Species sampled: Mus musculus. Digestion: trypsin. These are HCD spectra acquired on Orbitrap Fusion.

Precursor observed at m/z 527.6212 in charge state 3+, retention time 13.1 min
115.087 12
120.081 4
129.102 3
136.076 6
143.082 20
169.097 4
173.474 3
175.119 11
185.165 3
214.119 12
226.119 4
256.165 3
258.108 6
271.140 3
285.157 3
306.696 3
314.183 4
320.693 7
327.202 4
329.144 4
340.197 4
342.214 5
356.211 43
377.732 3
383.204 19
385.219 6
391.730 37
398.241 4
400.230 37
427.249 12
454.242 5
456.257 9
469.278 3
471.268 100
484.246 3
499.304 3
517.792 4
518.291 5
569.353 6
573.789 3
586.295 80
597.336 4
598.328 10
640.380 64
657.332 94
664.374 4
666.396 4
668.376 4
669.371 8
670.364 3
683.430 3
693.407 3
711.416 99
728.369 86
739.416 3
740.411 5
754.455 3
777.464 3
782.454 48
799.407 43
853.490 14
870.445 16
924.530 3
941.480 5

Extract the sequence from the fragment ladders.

For precursor m/z 527.6212 and charge 3+: neutral mass 1579.842 Da.

y series read C-terminus first; origin at water plus a proton (19.018):
y1 175.119: +156.101 = R
y3 400.230: +225.111 = perhaps P + Q (order unknown)
y4 471.268: +71.038 = A
y5 586.295: +115.027 = D
y6 657.332: +71.037 = A
y7 728.369: +71.037 = A
y8 799.407: +71.038 = A
y9 870.445: +71.038 = A
y10 941.480: +71.035 = A
From the last y ion up to MH+: 639.37 = a gap, not read here

b series, N-terminal end first, starting from the mass of a proton (1.007):
b ion 314.183: +313.176 = a gap, not read here
b ion 385.219: +71.036 = A
b ion 456.257: +71.038 = A
b ion 640.380: +184.123 = perhaps A + L/I (order unknown)
b ion 711.416: +71.036 = A
b ion 782.454: +71.038 = A
b ion 853.490: +71.036 = A
b ion 924.530: +71.040 = A

Sequence with mass gaps: <313.176>AA<184.123>AAAAADA<225.111>R.

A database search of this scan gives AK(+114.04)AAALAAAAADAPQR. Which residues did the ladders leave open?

313.176 = AK(+114.04) (calculated 313.175)
184.123 = AL (calculated 184.121)
225.111 = PQ (calculated 225.111)
The peptide's calculated mass is 1579.843 Da.

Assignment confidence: 0.99
Marked peaks: int. AA-CO 115.087, int. AA 143.082, int. AP 169.097, y1 175.119, int. AAA 214.119, int. PQ 226.119, int. AAL 256.165, int. AAD 258.108, int. AAAA 285.157, b2 314.183, b6^2 320.693, int. AAAL 327.202, int. AAAD 329.144, b7^2 356.211, y3-NH3 383.204, b3 385.219, b8^2 391.730, y3 400.230, b9^2 427.249, y4-NH3 454.242, b4 456.257, y4 471.268, y5 586.295, b6 640.380, y6 657.332, b7-H2O 693.407, b7 711.416, y7 728.369, a8 754.455, b8 782.454, y8 799.407, b9 853.490, y9 870.445, b10 924.530, y10 941.480